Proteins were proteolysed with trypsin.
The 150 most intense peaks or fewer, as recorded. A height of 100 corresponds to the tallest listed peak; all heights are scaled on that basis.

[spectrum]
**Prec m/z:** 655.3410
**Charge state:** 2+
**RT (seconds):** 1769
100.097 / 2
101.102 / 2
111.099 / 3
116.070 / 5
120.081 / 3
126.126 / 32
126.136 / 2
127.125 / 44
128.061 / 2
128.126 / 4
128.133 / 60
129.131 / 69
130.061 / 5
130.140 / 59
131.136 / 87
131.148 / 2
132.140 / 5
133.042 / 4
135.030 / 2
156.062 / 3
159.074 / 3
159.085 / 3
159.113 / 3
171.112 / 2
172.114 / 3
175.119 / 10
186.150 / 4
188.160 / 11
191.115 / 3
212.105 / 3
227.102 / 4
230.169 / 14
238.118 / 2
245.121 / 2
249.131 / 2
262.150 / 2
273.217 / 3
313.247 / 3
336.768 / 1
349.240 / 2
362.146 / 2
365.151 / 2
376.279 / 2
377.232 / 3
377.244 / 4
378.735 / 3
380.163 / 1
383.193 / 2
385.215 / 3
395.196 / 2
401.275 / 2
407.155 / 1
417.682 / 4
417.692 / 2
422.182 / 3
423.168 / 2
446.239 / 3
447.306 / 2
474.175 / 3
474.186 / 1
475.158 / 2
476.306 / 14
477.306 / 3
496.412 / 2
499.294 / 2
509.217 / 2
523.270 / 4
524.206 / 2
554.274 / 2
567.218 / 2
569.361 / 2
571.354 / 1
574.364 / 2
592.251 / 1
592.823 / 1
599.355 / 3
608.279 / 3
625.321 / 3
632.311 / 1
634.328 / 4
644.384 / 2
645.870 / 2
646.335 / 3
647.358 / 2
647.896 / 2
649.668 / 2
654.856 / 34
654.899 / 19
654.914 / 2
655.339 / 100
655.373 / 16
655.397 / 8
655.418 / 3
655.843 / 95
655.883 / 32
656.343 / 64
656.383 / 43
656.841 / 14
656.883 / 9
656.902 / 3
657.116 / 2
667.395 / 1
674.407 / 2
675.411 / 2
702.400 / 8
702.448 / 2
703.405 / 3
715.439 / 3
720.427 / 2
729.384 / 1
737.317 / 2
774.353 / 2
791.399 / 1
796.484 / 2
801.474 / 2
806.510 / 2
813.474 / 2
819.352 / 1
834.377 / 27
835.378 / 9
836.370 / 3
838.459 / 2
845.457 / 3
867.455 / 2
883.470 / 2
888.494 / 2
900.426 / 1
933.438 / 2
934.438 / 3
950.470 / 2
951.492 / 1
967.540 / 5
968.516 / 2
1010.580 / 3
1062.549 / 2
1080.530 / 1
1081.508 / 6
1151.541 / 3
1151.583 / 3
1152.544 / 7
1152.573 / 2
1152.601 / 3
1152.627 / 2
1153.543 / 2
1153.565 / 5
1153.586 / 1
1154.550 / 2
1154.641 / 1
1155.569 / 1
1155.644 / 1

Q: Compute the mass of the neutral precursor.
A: 1308.667 Da, calculated as (m/z − 1.00728) × 2.

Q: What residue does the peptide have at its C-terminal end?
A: Arginine, R.

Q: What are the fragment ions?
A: imm. F = 120.081; reporter ion = 126.126; reporter ion = 126.136; reporter ion = 127.125; reporter ion = 128.126; reporter ion = 128.133; reporter ion = 129.131; reporter ion = 130.140; reporter ion = 131.136; reporter ion = 131.148; reporter ion+i = 132.140; imm. C(cam) = 133.042; y1 = 175.119; whole tag = 230.169; y2-NH3 = 245.121; y2 = 262.150; a1 = 349.240; b1 = 377.244; y7^2 = 417.692; y3 = 422.182; b2 = 476.306; b2+i = 477.306; y4 = 509.217; y5 = 608.279; precursor-H2O^2 = 646.335; precursor^2 = 655.339; a4 = 674.407; a4+i = 675.411; b4 = 702.400; b4+i = 703.405; y6 = 737.317; b5 = 801.474; y7 = 834.377; y7+i = 835.378; b6 = 888.494; y8 = 933.438

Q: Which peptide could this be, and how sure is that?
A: (tmt)-FVPEVSC(cam)SR
Assignment confidence: confident

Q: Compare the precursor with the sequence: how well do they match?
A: Referenced to the computed m/z of 655.3422, the error is -1.9 ppm.

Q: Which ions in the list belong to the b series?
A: b1, b2, b4, b5 and b6.